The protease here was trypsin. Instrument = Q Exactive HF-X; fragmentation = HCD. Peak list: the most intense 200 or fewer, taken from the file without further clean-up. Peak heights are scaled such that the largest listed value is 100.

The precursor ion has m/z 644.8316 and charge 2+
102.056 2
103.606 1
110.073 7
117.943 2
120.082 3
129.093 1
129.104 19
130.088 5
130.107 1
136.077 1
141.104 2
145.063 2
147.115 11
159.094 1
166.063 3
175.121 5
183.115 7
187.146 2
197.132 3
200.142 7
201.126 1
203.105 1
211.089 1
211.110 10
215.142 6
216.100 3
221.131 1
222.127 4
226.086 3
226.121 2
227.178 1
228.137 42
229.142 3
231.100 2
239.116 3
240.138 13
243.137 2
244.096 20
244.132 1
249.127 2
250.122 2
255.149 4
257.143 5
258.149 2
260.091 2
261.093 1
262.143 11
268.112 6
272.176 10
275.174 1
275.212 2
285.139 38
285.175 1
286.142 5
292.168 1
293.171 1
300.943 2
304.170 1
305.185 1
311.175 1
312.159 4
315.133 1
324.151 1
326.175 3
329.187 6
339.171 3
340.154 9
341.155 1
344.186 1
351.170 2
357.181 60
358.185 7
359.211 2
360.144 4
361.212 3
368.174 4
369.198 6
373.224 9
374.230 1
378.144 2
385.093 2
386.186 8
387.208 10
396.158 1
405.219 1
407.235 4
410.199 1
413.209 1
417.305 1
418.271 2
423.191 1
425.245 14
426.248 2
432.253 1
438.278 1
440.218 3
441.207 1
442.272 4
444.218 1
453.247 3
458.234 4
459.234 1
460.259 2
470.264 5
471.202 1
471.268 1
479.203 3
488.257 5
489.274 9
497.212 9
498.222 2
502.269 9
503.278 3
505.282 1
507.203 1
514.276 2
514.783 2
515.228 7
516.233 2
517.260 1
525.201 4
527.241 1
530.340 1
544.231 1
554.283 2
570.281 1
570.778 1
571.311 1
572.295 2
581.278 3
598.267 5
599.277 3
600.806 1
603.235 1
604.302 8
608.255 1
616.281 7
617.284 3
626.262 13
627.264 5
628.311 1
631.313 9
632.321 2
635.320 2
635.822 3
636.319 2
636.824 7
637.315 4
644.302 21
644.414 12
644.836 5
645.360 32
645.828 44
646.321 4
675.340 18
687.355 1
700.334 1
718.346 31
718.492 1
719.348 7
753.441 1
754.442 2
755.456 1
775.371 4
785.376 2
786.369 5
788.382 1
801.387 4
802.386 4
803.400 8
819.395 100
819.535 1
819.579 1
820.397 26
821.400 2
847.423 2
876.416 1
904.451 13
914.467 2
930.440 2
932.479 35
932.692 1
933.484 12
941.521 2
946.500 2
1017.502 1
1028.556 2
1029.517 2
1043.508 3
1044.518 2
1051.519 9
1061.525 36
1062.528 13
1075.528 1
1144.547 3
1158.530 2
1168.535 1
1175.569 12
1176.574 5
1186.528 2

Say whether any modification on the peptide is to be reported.
Modifications to report: none.

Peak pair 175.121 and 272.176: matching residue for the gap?
They sit 97.055 apart, and that matches proline (P) (residue mass 97.053).

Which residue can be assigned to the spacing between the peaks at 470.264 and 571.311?
Difference 101.047, in line with threonine (T) (residue mass 101.048).

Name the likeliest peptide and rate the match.
#1 INEITSEETPR (firm)

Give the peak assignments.
102.056 -> immonium E, 175.121 -> y_1+, 187.146 -> IT-CO internal, 197.132 -> IT-H2O internal, 200.142 -> a_2+, 203.105 -> ET-CO internal, 211.110 -> b_2-NH3+, 215.142 -> IT internal, 216.100 -> NE-CO internal, 226.086 -> NE-H2O internal, 228.137 -> b_2+, 229.142 -> b_2+ isotope, 231.100 -> ET internal, 243.137 -> EI internal, 244.096 -> NE internal, 255.149 -> y_2-NH3+, 272.176 -> y_2+, 326.175 -> EIT-H2O internal, 329.187 -> a_3+, 339.171 -> b_3-H2O+, 340.154 -> b_3-NH3+, 341.155 -> b_3-NH3+ isotope, 344.186 -> EIT internal, 357.181 -> b_3+, 358.185 -> b_3+ isotope, 360.144 -> EET internal, 373.224 -> y_3+, 374.230 -> y_3+ isotope, 410.199 -> y_7++, 442.272 -> a_4+, 458.234 -> y_8-NH3++, 470.264 -> b_4+, 471.268 -> b_4+ isotope, 502.269 -> y_4+, 571.311 -> b_5+, 631.313 -> y_5+, 632.321 -> y_5+ isotope, 635.822 -> prec-H2O++, 636.319 -> prec-H2O++ isotope, 644.836 -> prec++, 700.334 -> y_6-H2O+, 718.346 -> y_6+, 719.348 -> y_6+ isotope, 801.387 -> y_7-H2O+, 819.395 -> y_7+, 820.397 -> y_7+ isotope, 821.400 -> y_7+ 2nd isotope, 914.467 -> y_8-H2O+, 932.479 -> y_8+, 933.484 -> y_8+ isotope, 1043.508 -> y_9-H2O+, 1044.518 -> y_9-H2O+ isotope, 1061.525 -> y_9+, 1062.528 -> y_9+ isotope, 1175.569 -> y_10+, 1176.574 -> y_10+ isotope